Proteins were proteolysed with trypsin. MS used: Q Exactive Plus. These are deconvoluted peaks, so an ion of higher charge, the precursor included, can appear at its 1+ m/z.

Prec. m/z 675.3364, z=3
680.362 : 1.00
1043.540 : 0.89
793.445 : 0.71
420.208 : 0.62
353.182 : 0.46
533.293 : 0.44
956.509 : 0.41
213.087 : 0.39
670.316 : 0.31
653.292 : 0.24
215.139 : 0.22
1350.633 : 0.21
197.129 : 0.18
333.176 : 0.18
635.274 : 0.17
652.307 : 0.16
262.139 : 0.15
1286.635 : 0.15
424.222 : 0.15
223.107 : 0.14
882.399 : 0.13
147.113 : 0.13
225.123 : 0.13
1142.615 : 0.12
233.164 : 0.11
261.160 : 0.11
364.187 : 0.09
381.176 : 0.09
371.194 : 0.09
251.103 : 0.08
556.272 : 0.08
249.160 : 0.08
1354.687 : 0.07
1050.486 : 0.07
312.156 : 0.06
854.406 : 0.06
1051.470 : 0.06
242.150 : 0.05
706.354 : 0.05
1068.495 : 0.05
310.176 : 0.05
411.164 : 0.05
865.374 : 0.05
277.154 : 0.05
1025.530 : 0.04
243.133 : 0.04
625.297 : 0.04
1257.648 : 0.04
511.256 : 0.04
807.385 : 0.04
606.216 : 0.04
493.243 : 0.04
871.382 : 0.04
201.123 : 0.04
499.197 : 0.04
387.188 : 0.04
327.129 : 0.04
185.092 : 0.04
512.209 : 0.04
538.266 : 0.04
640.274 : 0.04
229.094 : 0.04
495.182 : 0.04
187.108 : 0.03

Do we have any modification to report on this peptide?
No modification to report.

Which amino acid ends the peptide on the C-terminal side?
Lysine, symbol K.

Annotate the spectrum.
y1: 147.113
PD-28 internal: 185.092
VS internal: 187.108
LS internal: 201.123
PD internal: 213.087
a2: 215.139
SY-28 internal: 223.107
b2-18: 225.123
NN internal: 229.094
LF-28 internal: 233.164
LQ internal: 242.150
b2: 243.133
YL-28 internal: 249.160
SY internal: 251.103
LF internal: 261.160
y2: 262.139
YL internal: 277.154
PDV internal: 312.156
NPD internal: 327.129
y3: 333.176
b3-18: 353.182
SYL internal: 364.187
b3: 371.194
LSAD internal: 387.188
y4: 420.208
b4-18: 424.222
SYLF internal: 511.256
y5: 533.293
b5-18: 538.266
b5: 556.272
b6-18: 652.307
b6-17: 653.292
b6: 670.316
y6: 680.362
y7: 793.445
b8-17: 865.374
b8: 882.399
y8: 956.509
y9-18: 1025.530
y9: 1043.540
b10-18: 1050.486
b10-17: 1051.470
b10: 1068.495
y10: 1142.615
y12: 1354.687

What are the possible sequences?
ELQANNPDVSYLFLSADK (very high, 99%)

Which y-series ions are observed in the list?
y1, y2, y3, y4, y5, y6, y7, y8, y9, y10 and y12.

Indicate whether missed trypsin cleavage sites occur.
It has none.

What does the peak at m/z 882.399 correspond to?
m/z 882.399 = b8; the first 8 residues (ELQANNPD), charge 1+.